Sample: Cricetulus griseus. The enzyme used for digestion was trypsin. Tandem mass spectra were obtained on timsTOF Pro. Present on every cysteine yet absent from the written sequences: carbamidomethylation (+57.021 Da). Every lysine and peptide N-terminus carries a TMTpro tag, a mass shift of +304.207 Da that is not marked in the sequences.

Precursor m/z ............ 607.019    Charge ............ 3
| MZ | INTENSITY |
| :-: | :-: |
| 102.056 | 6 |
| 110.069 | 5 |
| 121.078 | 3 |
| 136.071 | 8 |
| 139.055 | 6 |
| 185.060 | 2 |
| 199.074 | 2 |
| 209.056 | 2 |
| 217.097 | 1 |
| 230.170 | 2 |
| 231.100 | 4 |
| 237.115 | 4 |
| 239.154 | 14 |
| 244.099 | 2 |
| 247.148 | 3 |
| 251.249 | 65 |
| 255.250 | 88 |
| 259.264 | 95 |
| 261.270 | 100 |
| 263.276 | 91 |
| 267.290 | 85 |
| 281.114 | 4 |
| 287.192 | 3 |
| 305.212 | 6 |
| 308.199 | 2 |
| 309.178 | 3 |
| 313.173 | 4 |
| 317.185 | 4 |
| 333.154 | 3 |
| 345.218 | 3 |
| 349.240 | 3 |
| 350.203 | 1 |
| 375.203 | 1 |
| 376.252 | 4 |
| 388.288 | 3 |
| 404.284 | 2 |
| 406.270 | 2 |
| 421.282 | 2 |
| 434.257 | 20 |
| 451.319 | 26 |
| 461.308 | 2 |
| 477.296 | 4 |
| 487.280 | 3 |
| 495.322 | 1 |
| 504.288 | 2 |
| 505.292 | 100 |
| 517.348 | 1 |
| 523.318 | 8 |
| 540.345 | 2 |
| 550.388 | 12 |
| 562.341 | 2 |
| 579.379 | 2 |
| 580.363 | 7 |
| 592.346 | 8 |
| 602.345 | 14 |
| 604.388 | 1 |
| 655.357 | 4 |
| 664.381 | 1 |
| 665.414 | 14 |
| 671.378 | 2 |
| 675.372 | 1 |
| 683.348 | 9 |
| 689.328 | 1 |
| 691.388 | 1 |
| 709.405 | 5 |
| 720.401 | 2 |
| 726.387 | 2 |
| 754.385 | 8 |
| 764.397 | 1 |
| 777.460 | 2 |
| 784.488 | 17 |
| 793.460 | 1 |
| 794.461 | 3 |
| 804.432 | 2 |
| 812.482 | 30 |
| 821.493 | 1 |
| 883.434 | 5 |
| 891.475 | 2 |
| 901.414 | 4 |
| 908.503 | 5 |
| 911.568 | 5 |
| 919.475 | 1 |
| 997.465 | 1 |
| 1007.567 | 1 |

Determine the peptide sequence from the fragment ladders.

The precursor ion at m/z 607.019 carries charge 3+, so its neutral mass is 1818.035 Da.

y series, reading in from the C-terminus, initial value water plus a proton (19.018):
y1 451.319: +432.301 = K(+304.21)
y2 550.388: +99.069 = V
y3 665.414: +115.026 = D
y4 794.461: +129.047 = E
y5 908.503: +114.042 = N
y6 1007.567: +99.064 = V
Going from the last y ion to the whole peptide (MH+): 811.48 = an unassigned stretch

b ladder, starting at 1.007 for a proton, read from the N-terminus:
b1 434.257: +433.250 = E with the terminal +304.21
b2 505.292: +71.035 = A
b3 602.345: +97.053 = P
b5 812.482: +210.137 = a mass that would fit L/I + P

What the steps support is EAP[210.137]VNEDVK; they leave the rest open.

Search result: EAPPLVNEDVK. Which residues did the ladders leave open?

210.137 = PL (calculated 210.137)
Whole peptide: calculated 1818.038 Da, measured 1818.035.

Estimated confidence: secure
Peak labels: 505.292 [b2]; 812.482 [b5]; 451.319 [y1]; 434.257 [b1]; 784.488 [a5]; 665.414 [y3]; 602.345 [b3]; 550.388 [y2]; 102.056 [immonium E]; 305.212 [whole tag]; 908.503 [y5]; 477.296 [a2]; 487.280 [b2-H2O]; 794.461 [y4]; 891.475 [y5-NH3]; 504.288 [y6++]; 308.199 [internal PPL]; 1007.567 [y6]